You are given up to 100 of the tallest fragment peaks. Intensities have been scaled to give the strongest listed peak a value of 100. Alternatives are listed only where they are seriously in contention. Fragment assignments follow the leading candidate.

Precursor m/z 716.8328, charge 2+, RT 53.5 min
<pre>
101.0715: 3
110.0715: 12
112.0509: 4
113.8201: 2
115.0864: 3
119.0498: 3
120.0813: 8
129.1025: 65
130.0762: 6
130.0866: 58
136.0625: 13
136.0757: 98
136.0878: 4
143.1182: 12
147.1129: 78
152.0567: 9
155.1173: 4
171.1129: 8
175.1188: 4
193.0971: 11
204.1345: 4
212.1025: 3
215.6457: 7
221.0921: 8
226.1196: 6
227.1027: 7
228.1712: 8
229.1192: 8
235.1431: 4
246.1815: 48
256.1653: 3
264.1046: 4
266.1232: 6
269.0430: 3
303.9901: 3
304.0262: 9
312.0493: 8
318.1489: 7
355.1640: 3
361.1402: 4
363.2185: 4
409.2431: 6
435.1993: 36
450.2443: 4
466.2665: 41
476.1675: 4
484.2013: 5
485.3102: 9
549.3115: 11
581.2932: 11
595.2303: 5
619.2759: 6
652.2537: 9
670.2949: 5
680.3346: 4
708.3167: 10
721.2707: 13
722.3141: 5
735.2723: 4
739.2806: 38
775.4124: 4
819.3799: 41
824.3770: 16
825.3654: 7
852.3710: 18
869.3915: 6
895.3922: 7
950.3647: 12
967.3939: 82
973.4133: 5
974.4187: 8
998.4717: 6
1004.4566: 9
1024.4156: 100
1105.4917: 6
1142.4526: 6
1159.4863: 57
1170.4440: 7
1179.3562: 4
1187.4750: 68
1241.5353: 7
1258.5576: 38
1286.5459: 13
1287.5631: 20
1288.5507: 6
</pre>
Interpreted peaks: y1+ +K = 147.1129; y2+ +V = 246.1815; y3+ +Y = 409.2431; y4+ +G = 466.2665; y5+ +D = 581.2932; b3+ +RYD = 435.1993; b4+ +C(cam) = 595.2303; b5+ +G = 652.2537; b6+ +S = 739.2806; b7+ +I = 852.3710; b8+ +D = 967.3939; b8++ = 484.2013; b9+ +G = 1024.4156; b10+ +Y = 1187.4750; b11+ +V = 1286.5459; y1-H2O+ = 129.1025; y1-NH3+ = 130.0866; y2-H2O+ = 228.1712; b6-H2O+ = 721.2707; b6-H2O++ = 361.1402; b8-NH3+ = 950.3647; b10-NH3+ = 1170.4440; a7+ = 824.3770; a10+ = 1159.4863; a11+ = 1258.5576; precursor-NH3++ = 708.3167; int GY-CO = 193.0971; int GY = 221.0921; int ID = 229.1192; imm. Y = 136.0757
Best match: RYDC(cam)GSIDGYVK
Estimated probability: 99%
Close rivals: none
Modified residues: carbamidomethylation on C4; Molecular formula: C61H93N17O21S; Mass error: +4.0 ppm; Bond coverage: 9 of 11; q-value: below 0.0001

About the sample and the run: Species sampled: Helicobacter cinaedi CCUG 18818 = ATCC BAA-847. The protease here was trypsin. Instrument: Q Exactive HF.